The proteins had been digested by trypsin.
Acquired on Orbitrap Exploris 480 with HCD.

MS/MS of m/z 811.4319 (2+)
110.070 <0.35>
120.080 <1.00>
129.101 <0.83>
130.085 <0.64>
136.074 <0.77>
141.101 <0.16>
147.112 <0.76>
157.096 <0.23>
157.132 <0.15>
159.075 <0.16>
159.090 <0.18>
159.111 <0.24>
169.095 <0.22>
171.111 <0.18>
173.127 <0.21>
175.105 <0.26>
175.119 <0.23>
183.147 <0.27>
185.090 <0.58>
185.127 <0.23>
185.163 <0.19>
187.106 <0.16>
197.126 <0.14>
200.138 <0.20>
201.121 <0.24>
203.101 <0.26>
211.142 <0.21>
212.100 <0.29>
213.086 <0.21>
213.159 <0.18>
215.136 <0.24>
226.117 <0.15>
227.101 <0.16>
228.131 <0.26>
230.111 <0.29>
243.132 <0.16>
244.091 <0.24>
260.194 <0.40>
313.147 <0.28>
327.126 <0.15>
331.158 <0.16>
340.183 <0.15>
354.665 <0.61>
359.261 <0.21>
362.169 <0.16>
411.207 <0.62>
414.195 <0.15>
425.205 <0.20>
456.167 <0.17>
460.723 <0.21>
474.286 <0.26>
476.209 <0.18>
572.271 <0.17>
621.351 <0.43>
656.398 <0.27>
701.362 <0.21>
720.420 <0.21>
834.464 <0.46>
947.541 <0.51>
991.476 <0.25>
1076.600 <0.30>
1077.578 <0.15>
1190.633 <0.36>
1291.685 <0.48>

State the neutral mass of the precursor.
That works out to 1620.849 Da: (m/z − 1.00728) × 2.

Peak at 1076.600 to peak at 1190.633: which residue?
The distance between the peaks is 114.033, which fits the residue mass of asparagine (N), 114.043.

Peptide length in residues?
A total of 14 residues.

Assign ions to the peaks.
imm(F) at 120.080; y1-H2O at 129.101; y1-NH3 at 130.085; y1 at 147.112; a2 at 175.105; b2-H2O at 185.090; VL-CO internal at 185.163; LN-CO internal at 200.138; b2 at 203.101; TQ-H2O internal at 212.100; VL internal at 213.159; EL-CO internal at 215.136; LN internal at 228.131; TQ internal at 230.111; EL internal at 243.132; NE internal at 244.091; y2 at 260.194; b3-H2O at 313.147; b3 at 331.158; y3 at 359.261; VFD internal at 362.169; b4-H2O at 414.195; y4 at 474.286; NVFD internal at 476.209; y5 at 621.351; y12-H2O^2+ at 701.362; y6 at 720.420; y7 at 834.464; y8 at 947.541; y9 at 1076.600; y10 at 1190.633; y11 at 1291.685

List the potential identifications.
TTQTNELNVFDVLK
Confidence: 90%

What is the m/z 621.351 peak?
For m/z 621.351, the assignment is y5: the last 5 residues (FDVLK), charge 1+.

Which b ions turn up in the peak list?
b2 and b3.

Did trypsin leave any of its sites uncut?
It has none.

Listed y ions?
y1, y2, y3, y4, y5, y6, y7, y8, y9, y10 and y11.